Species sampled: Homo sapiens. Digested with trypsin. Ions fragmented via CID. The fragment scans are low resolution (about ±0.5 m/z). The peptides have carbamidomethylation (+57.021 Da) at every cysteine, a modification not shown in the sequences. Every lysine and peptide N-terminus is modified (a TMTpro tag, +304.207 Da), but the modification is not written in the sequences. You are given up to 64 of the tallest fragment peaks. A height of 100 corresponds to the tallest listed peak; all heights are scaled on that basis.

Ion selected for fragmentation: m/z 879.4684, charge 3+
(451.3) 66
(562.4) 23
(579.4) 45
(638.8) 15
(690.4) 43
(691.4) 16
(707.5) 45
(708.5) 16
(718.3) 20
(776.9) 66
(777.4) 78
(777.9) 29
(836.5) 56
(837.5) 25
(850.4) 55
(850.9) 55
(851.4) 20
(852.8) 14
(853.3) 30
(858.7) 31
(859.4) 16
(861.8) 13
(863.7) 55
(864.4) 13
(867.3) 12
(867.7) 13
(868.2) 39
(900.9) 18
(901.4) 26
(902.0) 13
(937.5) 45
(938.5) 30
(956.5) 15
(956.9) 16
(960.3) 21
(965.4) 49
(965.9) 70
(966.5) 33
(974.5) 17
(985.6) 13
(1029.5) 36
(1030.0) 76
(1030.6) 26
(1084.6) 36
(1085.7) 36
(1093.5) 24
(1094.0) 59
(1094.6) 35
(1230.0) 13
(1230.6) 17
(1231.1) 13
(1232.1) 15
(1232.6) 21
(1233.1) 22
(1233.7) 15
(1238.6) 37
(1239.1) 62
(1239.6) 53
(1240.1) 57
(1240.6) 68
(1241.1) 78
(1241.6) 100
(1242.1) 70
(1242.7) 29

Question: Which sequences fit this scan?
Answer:
1. QREPGLGFSFEFTEQQK, secure, 99%

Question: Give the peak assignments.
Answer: y1 451.3 | y2-NH3 562.4 | y2 579.4 | b9^2 638.8 | a3 690.4 | y3 707.5 | y3 isotope 708.5 | b3 718.3 | b11^2 777.4 | y4 836.5 | y4 isotope 837.5 | b12^2 850.9 | b13^2 901.4 | y5 937.5 | y5 isotope 938.5 | b14-H2O^2 956.5 | y14^2 960.3 | b14^2 965.9 | b6 985.6 | b15^2 1029.5 | y6 1084.6 | b16^2 or y16-H2O^2 1093.5

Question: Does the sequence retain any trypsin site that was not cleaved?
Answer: 1, namely after R2.